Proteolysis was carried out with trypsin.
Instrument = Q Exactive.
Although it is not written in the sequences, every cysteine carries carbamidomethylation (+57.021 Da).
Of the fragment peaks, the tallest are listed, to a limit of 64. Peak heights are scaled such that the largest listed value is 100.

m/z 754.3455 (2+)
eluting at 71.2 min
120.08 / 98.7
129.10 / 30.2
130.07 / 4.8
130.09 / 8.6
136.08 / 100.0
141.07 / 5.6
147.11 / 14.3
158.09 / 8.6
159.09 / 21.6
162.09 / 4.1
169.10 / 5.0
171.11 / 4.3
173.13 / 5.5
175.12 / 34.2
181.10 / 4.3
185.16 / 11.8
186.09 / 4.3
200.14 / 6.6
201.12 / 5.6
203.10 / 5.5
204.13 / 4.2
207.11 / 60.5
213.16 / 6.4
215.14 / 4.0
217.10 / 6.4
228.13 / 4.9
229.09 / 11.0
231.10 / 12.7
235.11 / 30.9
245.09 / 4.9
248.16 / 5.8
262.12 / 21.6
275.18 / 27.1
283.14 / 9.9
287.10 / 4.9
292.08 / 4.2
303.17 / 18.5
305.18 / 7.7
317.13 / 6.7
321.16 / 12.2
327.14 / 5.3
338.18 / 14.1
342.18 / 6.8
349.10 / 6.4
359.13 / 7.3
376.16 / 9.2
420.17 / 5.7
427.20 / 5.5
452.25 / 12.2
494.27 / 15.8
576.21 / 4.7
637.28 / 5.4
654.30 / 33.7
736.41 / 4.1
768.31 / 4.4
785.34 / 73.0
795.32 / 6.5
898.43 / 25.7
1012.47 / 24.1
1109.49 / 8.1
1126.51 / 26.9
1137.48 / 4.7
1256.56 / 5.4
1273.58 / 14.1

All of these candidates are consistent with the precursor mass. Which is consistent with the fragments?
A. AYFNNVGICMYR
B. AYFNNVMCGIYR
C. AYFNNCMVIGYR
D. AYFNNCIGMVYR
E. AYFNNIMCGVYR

E (AYFNNIMCGVYR). Count the b and y ions that match: 7 for A, 7 for B, 7 for C, 7 for D and 10 for E.

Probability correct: 0.99
Fragment assignments: 175.12: y1+, 338.18: y2+, 494.27: y4+, 654.30: y5+, 785.34: y6+, 898.43: y7+, 1012.47: y8+, 1126.51: y9+, 1273.58: y10+, 235.11: b2+, 158.09: y1-NH3+, 321.16: y2-NH3+, 637.28: y5-NH3+, 768.31: y6-NH3+, 1109.49: y9-NH3+, 1256.56: y10-NH3+, 217.10: b2-H2O+, 207.11: a2+, 200.14: internal NI-CO, 228.13: internal NI, 229.09: internal NN, 262.12: internal FN, 292.08: internal MC, 317.13: internal CGV, 342.18: internal NNI, 349.10: internal MCG, 376.16: internal FNN, 120.08: imm F, 136.08: imm Y